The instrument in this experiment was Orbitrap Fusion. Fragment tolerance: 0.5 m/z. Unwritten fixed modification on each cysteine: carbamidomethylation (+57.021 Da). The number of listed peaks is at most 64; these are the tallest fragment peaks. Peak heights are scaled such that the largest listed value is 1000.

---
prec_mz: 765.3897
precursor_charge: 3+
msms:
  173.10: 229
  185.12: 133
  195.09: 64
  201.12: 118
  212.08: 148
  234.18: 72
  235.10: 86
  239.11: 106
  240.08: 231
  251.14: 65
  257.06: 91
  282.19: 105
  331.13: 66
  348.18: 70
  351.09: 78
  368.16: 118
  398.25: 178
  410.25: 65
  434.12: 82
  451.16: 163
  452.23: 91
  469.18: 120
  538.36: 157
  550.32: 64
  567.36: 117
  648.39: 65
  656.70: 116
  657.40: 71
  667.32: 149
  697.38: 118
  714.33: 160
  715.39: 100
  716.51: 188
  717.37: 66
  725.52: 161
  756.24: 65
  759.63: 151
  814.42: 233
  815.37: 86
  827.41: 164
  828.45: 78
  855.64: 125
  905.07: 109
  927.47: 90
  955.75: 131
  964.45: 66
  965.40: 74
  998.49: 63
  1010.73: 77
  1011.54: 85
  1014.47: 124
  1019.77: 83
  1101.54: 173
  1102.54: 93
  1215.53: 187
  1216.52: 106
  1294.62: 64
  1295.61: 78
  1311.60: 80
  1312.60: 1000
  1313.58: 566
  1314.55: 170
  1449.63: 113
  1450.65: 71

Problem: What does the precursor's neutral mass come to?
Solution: It is 2293.147 Da, since (m/z − 1.00728) × 3 gives that value.

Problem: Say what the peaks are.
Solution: 185.12 (y1); 282.19 (y2); 410.25 (y3); 538.36 (y4); 667.32 (y5); 814.42 (y6); 927.47 (y7); 1014.47 (y8); 1101.54 (y9); 1215.53 (y10); 1312.60 (y11); 656.70 (y11++); 1449.63 (y12); 725.52 (y12++); 855.64 (y14++); 905.07 (y15++); 955.75 (y16++); 1019.77 (y17++); 257.06 (b2); 1294.62 (y11-H2O); 1295.61 (y11-NH3); 716.51 (y12-H2O++); 1010.73 (y17-H2O++); 239.11 (b2-H2O); 240.08 (b2-NH3); 368.16 (b3-NH3); 469.18 (b4-NH3); 567.36 (b5-H2O); 714.33 (b6-H2O); 827.41 (b7-H2O); 964.45 (b8-H2O); 965.40 (b8-NH3); 759.63 (p-H2O+++); 815.37 (y6 M+1); 1102.54 (y9 M+1); 1216.52 (y10 M+1); 1313.58 (y11 M+1); 1450.65 (y12 M+1)

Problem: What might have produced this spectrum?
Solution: QQQTVFIHPNSSLFEQQPR[Label:13C(6)15N(4)]
Estimated confidence: firm